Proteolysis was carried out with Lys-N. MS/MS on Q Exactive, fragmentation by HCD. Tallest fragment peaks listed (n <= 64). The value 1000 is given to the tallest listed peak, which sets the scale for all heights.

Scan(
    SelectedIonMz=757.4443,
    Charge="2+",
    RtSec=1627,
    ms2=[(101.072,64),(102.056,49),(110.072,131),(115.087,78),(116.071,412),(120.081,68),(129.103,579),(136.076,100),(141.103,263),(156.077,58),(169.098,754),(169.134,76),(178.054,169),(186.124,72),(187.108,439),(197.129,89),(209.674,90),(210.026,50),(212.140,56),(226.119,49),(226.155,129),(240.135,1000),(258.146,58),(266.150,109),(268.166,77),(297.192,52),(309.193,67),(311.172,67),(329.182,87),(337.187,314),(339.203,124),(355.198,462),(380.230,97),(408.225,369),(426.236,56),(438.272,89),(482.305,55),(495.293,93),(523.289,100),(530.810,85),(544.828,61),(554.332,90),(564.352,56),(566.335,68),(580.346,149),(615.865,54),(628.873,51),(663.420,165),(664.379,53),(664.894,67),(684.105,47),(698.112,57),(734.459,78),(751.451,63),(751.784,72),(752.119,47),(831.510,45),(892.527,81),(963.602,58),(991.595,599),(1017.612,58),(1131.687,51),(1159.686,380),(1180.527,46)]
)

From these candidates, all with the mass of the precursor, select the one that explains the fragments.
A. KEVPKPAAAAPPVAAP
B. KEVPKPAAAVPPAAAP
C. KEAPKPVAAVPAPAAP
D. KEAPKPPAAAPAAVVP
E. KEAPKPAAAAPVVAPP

(C)
Matched ions (b and y): 7 for A, 12 for B, 14 for C, 7 for D and 10 for E.

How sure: very strong
Marked peaks: 102.056 Imm-E | 116.071 y1 | 169.098 y2-H2O | 169.134 PV-CO internal | 187.108 y2 | 197.129 PV internal | 226.155 PK internal | 240.135 b2-H2O | 258.146 b2 | 266.150 PAP internal | 268.166 PVA internal | 297.192 APK internal | 311.172 b3-H2O | 329.182 b3 | 337.187 y4-H2O | 339.203 PVAA internal | 355.198 y4 | 408.225 b4-H2O | 426.236 b4 | 438.272 PVAAV internal | 523.289 y6 | 544.828 b11^2 | 554.332 b5 | 564.352 PKPVAA internal | 580.346 b12^2 | 628.873 b13^2 | 892.527 b9 | 963.602 a10 | 991.595 b10 | 1131.687 a12 | 1159.686 b12